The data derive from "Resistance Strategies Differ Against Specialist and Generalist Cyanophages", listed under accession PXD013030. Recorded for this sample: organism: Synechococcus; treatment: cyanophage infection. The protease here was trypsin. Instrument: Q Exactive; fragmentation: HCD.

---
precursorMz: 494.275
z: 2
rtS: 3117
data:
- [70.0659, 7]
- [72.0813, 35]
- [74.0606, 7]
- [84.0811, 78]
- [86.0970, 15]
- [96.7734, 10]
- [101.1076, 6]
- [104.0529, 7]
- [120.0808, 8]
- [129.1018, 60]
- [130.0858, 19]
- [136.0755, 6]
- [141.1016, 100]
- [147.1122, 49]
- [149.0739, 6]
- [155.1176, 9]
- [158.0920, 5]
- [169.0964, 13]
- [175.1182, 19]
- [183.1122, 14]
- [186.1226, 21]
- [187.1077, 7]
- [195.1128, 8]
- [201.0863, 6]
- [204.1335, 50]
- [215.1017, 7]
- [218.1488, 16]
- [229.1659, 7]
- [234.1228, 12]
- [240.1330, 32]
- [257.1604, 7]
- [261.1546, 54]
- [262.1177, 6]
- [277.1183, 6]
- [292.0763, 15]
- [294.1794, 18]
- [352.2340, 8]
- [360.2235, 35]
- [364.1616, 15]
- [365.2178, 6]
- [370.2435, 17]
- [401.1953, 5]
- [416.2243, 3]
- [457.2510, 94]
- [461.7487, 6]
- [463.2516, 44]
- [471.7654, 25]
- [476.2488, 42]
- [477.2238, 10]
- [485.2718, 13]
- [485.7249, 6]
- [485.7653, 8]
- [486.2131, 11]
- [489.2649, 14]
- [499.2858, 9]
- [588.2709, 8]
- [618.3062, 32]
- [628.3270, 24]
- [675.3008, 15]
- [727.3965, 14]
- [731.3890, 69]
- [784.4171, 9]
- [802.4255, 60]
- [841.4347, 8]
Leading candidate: K[Carbamidomethyl]AIEEVGGK
Confidence: 50%
Other contenders: [Carbamidomethyl]-KAIEEVGGK (prob. 40%)
Fragment assignments for the leading candidate: 147.1122 is y1, 204.1335 is y2, 261.1546 is y3, 360.2235 is y4, 489.2649 is y5, 618.3062 is y6, 731.3890 is y7, 802.4255 is y8, 257.1604 is b2, 370.2435 is b3, 499.2858 is b4, 628.3270 is b5, 727.3965 is b6, 784.4171 is b7, 841.4347 is b8, 129.1018 is y1-H2O, 130.0858 is y1-NH3, 186.1226 is y2-H2O, 187.1077 is y2-NH3, 240.1330 is b2-NH3, 352.2340 is b3-H2O, 229.1659 is a2, 485.2718 is parent-H2O^2, 485.7653 is parent-NH3^2, 72.0813 is imm V, 84.0811 is imm K-NH3, 86.0970 is imm L/I, 101.1076 is imm K